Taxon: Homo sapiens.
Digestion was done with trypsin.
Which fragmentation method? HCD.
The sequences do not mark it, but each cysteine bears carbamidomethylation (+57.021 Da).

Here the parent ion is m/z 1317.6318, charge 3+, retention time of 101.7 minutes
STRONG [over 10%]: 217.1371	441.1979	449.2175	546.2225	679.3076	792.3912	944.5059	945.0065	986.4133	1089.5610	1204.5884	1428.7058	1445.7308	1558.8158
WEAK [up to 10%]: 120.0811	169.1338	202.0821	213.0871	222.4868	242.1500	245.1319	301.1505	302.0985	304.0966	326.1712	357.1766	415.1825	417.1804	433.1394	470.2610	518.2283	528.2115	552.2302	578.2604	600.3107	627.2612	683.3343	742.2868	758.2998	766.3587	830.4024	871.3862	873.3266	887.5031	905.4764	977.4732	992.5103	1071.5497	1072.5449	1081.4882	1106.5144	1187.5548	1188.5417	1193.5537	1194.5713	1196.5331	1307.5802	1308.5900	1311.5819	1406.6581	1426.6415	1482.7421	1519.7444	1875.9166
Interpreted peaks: y(4) (449.2175); y(5) (578.2604); y(6) (679.3076); y(7) (792.3912); y(8) (905.4764); y(9) (992.5103); y(10) (1089.5610); y(11) (1204.5884); y(13) (1445.7308); y(14) (1558.8158); y(26) 2+ (1482.7421); b(2) (245.1319); b(4) (417.1804); b(5) (546.2225); b(7) (758.2998); b(8) (871.3862); b(9) (986.4133); b(12) (1311.5819); b(21) 2+ (1196.5331); y(10)-H2O (1071.5497); y(11)-NH3 (1187.5548); y(13)-NH3 (1428.7058); b(5)-H2O (528.2115); b(23)-NH3 2+ (1308.5900); a(2) (217.1371); a(5) (518.2283); internal-SN (202.0821); internal-PD (213.0871); internal-LQ (242.1500); internal-SNV (301.1505); internal-GDE (302.0985); internal-MGD (304.0966); internal-PDL (326.1712); internal-QLD (357.1766); internal-MGDE (433.1394); internal-PDLD (441.1979); internal-LQLD (470.2610); internal-PDINKD (683.3343); imm(F) (120.0811); y(10)-H2O iso1 (1072.5449)
Sequence: LMGDEPDLDPDINKDFFESNVLQLDPSLLTENGMK isolated at M+1 0.90
PTMs: none
Elemental formula: C172H269N41O61S2
Intensity explained: 78%
Cleavages seen: 17 of 34
Order not shown by the fragments: L1-M2, G3-D4, P6-D7, P10-I12, N13-V21, Q23-L24, N32-K35